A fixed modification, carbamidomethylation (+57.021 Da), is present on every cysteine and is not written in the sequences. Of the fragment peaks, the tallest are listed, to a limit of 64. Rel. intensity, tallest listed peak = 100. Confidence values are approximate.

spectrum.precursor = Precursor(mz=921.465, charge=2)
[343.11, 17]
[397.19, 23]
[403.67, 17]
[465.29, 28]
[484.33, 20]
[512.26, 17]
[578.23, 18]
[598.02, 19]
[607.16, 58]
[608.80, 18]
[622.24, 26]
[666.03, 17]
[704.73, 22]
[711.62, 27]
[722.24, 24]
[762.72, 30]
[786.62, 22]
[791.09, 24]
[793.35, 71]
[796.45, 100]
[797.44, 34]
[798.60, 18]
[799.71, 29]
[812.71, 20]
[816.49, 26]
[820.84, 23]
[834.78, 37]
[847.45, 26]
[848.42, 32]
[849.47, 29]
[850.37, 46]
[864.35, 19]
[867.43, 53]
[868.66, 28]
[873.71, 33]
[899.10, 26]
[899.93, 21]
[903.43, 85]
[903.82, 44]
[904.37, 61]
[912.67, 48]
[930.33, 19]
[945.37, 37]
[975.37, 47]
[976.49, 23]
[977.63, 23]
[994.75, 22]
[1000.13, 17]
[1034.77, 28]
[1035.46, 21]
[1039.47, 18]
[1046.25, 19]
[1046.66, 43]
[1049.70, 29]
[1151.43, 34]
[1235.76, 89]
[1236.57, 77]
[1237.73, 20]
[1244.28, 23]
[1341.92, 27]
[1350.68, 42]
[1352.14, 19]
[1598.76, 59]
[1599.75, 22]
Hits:
  AASVYDPAEAAPTPSAVPK | 99%
Modifications: none
Monoisotopic mass: 1840.9207 Da
Explained intensity: 38%
Bonds covered: 7 of 18
Taxon: Prymnesium parvum
Precursor neutral mass: 1840.915 Da
Residues whose order the peaks leave open: S3-Y5, P7-A10, P12-A16, P18-K19
Fragment ions: y8 at 796.45 | y13 at 1235.76 | y13 M+1 at 1236.57 | b17 at 1598.76 | b6 at 607.16 | y9 at 867.43 | prec-H2O++ at 912.67 | b10 at 975.37 | y17++ at 850.37 | b11 at 1046.66 | y14 at 1350.68 | y8 M+1 at 797.44 | b10 M+1 at 976.49 | y4-NH3 at 397.19 | b17 M+1 at 1599.75 | y5-NH3 at 484.33 | y3 at 343.11

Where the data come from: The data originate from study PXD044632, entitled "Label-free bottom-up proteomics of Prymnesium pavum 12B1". Organism of origin: Prymnesium parvum. Protein digestion was performed with trypsin. MS/MS on Orbitrap Fusion, fragmentation by CID. Low-resolution MS/MS; allow 0.5 m/z on fragment masses.